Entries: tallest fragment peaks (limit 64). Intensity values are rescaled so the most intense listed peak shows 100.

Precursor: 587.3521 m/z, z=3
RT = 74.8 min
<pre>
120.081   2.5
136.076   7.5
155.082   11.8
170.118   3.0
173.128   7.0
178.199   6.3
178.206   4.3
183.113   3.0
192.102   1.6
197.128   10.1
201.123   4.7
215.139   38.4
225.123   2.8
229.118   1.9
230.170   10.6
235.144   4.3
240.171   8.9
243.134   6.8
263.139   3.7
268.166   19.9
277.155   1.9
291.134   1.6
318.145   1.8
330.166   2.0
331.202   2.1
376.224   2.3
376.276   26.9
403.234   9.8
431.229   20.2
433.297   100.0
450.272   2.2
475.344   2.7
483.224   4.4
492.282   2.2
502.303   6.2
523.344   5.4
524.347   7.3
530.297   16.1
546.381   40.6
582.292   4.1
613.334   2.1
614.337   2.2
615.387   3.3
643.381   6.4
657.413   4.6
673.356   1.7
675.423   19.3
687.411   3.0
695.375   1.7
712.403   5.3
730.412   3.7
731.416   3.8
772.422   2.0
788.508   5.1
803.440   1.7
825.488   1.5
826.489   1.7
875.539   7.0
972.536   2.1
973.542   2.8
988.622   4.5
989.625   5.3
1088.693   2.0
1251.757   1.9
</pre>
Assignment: EIPGIYVLSLEIGK[+229.1629], 99%
PTMs: a TMT 6/10/11-plex tag on K14
Molecular formula: C80[13C]4H139N16[15N]O23
Theoretical neutral mass: 1759.0334 Da
Neutral mass: 1759.034 Da
Fragment assignments:
136.08 imm Y
155.08 internal PG
173.13 internal LS-CO
183.11 internal LS-H2O
201.12 internal LS
215.14 a2
225.12 b2-H2O
230.17 whole tag
235.14 internal YV-CO
243.13 b2
263.14 internal YV
268.17 internal IPG
277.16 internal IY
330.17 internal SLE
376.22 internal IYV
376.28 y1
431.23 internal PGIY
433.30 y2
492.28 b5-H2O
530.30 internal PGIYV
546.38 y3
643.38 internal PGIYVL
657.41 y4-H2O
673.36 b6
675.42 y4
772.42 b7
788.51 y5
875.54 y6
972.54 b9
988.62 y7
989.63 y7 13C

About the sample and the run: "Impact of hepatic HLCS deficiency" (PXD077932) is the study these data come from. The sample was taken from Mus musculus. The sample: run type: fraction series; material: liver; genotype: Hlcs floxed; time: 24 h fasted; tmt mix: eGFP-injected control and iCre-injected Hlcs liver knockout; fraction: 6. Enzyme: trypsin. Fragmentation: HCD; instrument: Orbitrap Fusion Lumos.